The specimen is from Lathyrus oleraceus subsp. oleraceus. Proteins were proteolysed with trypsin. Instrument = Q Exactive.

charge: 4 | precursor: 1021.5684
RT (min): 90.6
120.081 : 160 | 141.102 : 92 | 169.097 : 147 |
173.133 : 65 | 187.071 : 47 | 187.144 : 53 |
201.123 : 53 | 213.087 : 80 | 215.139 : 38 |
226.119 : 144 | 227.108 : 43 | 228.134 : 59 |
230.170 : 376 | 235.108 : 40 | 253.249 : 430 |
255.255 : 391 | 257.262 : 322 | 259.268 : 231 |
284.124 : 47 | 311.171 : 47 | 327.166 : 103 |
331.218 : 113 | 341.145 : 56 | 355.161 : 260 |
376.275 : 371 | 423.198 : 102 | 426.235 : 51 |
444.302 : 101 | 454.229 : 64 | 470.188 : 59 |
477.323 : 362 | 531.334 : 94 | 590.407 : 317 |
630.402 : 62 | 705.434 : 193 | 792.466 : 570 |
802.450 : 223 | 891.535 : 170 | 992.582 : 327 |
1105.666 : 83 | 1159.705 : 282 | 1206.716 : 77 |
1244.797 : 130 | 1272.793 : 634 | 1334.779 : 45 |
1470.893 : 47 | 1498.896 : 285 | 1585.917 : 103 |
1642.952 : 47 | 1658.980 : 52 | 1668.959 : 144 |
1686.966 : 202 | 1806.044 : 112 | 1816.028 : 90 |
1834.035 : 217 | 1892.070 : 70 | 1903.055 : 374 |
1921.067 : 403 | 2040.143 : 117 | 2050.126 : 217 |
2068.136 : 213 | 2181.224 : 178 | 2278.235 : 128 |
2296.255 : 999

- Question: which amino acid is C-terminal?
  Lysine, symbol K.

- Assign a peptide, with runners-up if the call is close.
  1. (tmt)-TISVGDK(tmt)LPESTFSFLDPAGEVQTITVSDLTK(tmt): almost certain

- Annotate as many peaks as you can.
  120.081 is F immonium, 141.102 is PA-CO internal, 169.097 is PA internal, 187.071 is GE internal, 187.144 is TI-CO internal, 201.123 is IS internal, 213.087 is DP internal, 215.139 is TI internal, 226.119 is PAG internal, 228.134 is VQ internal, 230.170 is tag ion, 235.108 is FS internal, 284.124 is DPA internal, 331.218 is b1, 341.145 is DPAG internal, 355.161 is PAGE internal, 376.275 is y1, 444.302 is b2, 454.229 is PAGEV internal, 477.323 is y2, 531.334 is b3, 590.407 is y3, 630.402 is b4, 705.434 is y4, 792.466 is y5, 802.450 is b6, 891.535 is y6, 992.582 is y7, 1105.666 is y8, 1159.705 is b7, 1206.716 is y9, 1244.797 is a8, 1272.793 is b8, 1334.779 is y10, 1470.893 is a10, 1498.896 is b10, 1585.917 is b11, 1658.980 is a12, 1668.959 is b12-H2O, 1686.966 is b12, 1806.044 is a13, 1816.028 is b13-H2O, 1834.035 is b13, 1921.067 is b14, 2040.143 is a15, 2050.126 is b15-H2O, 2068.136 is b15, 2181.224 is b16, 2278.235 is b17-H2O, 2296.255 is b17

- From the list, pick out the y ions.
  y1, y2, y3, y4, y5, y6, y7, y8, y9 and y10.

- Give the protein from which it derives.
  Glutaredoxin-dependent peroxiredoxin (KIW84_031438, A0A9D5AXF8, Pisum sativum), residues 56 to 87.

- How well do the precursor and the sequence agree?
  Expected m/z 1021.5644; deviation +4.0 ppm.

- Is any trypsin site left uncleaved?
  Cleavage was missed after K7, for a total of 1.